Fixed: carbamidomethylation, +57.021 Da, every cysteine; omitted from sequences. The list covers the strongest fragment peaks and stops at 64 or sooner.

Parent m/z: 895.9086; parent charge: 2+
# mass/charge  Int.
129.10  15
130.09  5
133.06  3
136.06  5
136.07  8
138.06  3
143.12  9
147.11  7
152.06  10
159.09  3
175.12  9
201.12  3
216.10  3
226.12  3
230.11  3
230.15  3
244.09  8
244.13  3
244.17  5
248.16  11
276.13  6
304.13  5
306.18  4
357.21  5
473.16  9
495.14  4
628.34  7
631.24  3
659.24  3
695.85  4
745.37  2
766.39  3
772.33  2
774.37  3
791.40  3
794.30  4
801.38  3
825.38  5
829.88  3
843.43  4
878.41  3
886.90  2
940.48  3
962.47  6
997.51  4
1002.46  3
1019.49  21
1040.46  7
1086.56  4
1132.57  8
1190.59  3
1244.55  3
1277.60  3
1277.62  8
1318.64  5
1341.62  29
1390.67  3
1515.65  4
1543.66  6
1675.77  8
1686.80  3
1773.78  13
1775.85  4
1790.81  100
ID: unknown
Observed mass: 1789.803 Da

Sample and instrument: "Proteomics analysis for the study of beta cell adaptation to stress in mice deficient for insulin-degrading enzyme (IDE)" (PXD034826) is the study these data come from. The sample was obtained from Mus musculus. Conditions of this sample: strain: NOD; material: pancreatic islets. Enzymatic digestion was performed using trypsin. The peptides were measured on timsTOF. Fragment peaks have been charge-reduced to 1+ wherever their charge could be determined.